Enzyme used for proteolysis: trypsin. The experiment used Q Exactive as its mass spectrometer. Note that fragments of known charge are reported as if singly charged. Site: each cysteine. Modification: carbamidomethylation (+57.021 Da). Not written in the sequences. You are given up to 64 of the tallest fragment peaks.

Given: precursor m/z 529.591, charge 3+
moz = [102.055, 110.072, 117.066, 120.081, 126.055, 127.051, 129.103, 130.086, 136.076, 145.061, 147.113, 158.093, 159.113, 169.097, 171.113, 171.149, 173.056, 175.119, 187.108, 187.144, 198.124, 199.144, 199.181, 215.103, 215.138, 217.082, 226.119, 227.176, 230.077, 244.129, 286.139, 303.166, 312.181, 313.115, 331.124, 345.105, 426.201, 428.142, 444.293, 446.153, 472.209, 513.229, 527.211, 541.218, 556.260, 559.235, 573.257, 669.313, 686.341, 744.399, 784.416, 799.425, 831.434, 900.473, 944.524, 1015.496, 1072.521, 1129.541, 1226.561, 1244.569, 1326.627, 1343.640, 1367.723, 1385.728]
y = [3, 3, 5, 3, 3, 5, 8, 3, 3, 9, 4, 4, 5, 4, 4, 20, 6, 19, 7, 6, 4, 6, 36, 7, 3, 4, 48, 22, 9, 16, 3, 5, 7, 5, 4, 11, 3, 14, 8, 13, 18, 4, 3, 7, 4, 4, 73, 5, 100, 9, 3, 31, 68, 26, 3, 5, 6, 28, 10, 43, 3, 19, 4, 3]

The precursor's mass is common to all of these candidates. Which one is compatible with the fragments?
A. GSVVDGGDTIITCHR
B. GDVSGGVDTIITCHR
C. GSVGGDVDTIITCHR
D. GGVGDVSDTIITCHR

Candidate A. The matched b and y ions number 14 for A, 9 for B, 11 for C and 8 for D.

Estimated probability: 0.99
Peak labels: 110.072 [H immonium], 117.066 [a2], 127.051 [b2-18], 145.061 [b2], 158.093 [y1-17], 159.113 [internal SV-28], 169.097 [internal SV-18], 171.149 [internal VV-28], 173.056 [internal DG], 175.119 [y1], 187.108 [internal SV], 187.144 [internal TI-28], 199.144 [internal VV], 199.181 [internal II-28], 215.103 [internal VD], 215.138 [internal TI], 217.082 [internal DT], 226.119 [b3-18], 227.176 [internal II], 230.077 [internal DGG], 244.129 [b3], 312.181 [y2], 331.124 [internal GGDT], 345.105 [internal DGGD], 472.209 [y3], 573.257 [y4], 669.313 [y5-17], 686.341 [y5], 799.425 [y6], 900.473 [y7], 1015.496 [y8], 1072.521 [y9], 1129.541 [y10], 1226.561 [y11-18], 1244.569 [y11], 1343.640 [y12]